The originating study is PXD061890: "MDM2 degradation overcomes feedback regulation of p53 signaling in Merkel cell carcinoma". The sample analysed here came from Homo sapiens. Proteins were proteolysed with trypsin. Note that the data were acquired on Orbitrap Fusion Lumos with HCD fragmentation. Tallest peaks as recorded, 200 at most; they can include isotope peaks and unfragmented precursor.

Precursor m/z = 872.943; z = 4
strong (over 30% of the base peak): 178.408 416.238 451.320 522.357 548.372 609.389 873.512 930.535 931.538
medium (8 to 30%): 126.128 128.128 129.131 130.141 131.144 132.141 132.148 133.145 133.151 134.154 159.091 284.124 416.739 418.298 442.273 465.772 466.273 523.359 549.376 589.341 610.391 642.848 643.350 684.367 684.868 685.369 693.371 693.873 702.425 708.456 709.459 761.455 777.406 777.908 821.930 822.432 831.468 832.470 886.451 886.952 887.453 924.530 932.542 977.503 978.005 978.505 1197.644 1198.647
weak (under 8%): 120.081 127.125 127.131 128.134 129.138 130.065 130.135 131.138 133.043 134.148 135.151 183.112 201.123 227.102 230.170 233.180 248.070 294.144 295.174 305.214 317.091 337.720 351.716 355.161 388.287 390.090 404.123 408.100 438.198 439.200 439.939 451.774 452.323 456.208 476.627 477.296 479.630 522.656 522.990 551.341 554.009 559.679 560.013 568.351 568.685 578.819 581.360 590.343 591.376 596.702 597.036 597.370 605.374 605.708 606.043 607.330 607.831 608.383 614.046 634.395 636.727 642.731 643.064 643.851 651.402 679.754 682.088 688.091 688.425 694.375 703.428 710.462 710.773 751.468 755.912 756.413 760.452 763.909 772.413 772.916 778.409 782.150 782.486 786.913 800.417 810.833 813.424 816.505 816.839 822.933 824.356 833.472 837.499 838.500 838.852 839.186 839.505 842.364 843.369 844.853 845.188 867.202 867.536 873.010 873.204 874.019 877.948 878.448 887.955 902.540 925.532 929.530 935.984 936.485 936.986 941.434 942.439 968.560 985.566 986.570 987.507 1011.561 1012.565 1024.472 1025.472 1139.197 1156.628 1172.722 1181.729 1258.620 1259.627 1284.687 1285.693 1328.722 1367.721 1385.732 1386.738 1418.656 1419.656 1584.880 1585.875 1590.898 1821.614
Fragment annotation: y3 609.389; b5 930.535; y1 451.320; b5 iso1 931.538; y2 522.357; b4 2+ 416.238; b4 831.468; y4 708.456; y3 iso1 610.391; b13 2+ iso1 886.952; b10-H2O 2+ iso1 684.868; b10-H2O 2+ 684.367; b5 2+ 465.772; b10 2+ iso1 693.873; b13 2+ 886.451; b4 2+ iso1 416.739; b15-H2O 2+ iso1 978.005; b4 iso1 832.470; b10 2+ 693.371; b9 2+ 642.848; b13 2+ iso2 887.453; b15-H2O 2+ 977.503; Imm-W 159.091; b1 442.273; b12 2+ iso1 822.432; y4 iso1 709.459; reporter ion 134.154; int. PEG 284.124; y6 924.530; b15-H2O 2+ iso2 978.505; reporter ion 133.145; reporter ion 132.141; b2 589.341; reporter ion 129.131; reporter ion 130.141; b9 2+ iso1 643.350; b11-H2O 2+ 777.406; b5 2+ iso1 466.273; b12 2+ 821.930; b10-H2O 2+ iso2 685.369; b11-H2O 2+ iso1 777.908; reporter ion 132.148; b3 702.425; b5 iso2 932.542; reporter ion 126.128; reporter ion 133.151; y2 iso1 523.359; reporter ion 128.128; reporter ion 131.144; reporter ion 131.138; reporter ion 127.131; y1 iso1 452.323; y7 1011.561; reporter ion 128.134; y5 837.499; reporter ion 135.151; reporter ion 130.135; int. C[Carbamidomethyl]S 248.070; reporter ion 129.138; reporter ion 134.148; b12 2+ iso2 822.933; int. PEGAT 456.208; int. PEGA 355.161; reporter ion 127.125; b3 2+ 351.716; b9 1284.687; b14 2+ 935.984; y6 iso1 925.532; int. VT 201.123; b8 2+ iso1 607.831; b11-H2O 2+ iso2 778.409; b2 2+ 295.174; b10 2+ iso2 694.375; b7 1156.628; a5 902.540; b10 1385.732; b3 iso1 703.428; cleaved tag 305.214; y7 iso1 1012.565; b10 iso1 1386.738; b2 iso1 590.343; b8 2+ 607.330; int. C[Carbamidomethyl]SC[Carbamidomethyl] 408.100; y10 iso1 1419.656; Imm-F 120.081; b14 2+ iso1 936.485; int. VT-H2O 183.112; b10-H2O 1367.721; y9 iso1 1259.627; b9 iso1 1285.693; y9 1258.620; y3-H2O 591.376; b14 2+ iso2 936.986; b7 2+ 578.819; Imm-C(cam) 133.043; y10 1418.656; b13 2+ iso3 887.955; int. PE 227.102; b9 2+ iso2 643.851; y4 iso2 710.462; b4 iso2 833.472; int. C[Carbamidomethyl]SC[Carbamidomethyl]-H2O 390.090
Possible peptides: {"[TMTpro]-HFIEVPEGATWAEVTVC[Carbamidomethyl]SC[Carbamidomethyl]SSEVSAK[TMTpro]": "secure, 99%"}
Modified residues: a TMTpro tag on the N-terminus, carbamidomethylation on C17, carbamidomethylation on C19 and a TMTpro tag on K26
Monoisotopic mass: 3487.7249 Da
Backbone bonds with an ion: 21 of 25
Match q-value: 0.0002
Protein: Tripeptidyl-peptidase 2 (TPP2, P29144)
Protein positions: 662-687
Species: Homo sapiens
Observed mass: 3487.743 Da
Residues whose order the peaks leave open: P6-E7, W11-A12, T15-V16, S18-C19
Another precursor seems to contribute: [TMTpro]-IYGISFPDPK[TMTpro], charge 2, m/z 873.01; its peaks: y2 548.372; b2 581.360; b4 751.468; y4 760.452; b5 838.500; b6 985.566; b8 1197.644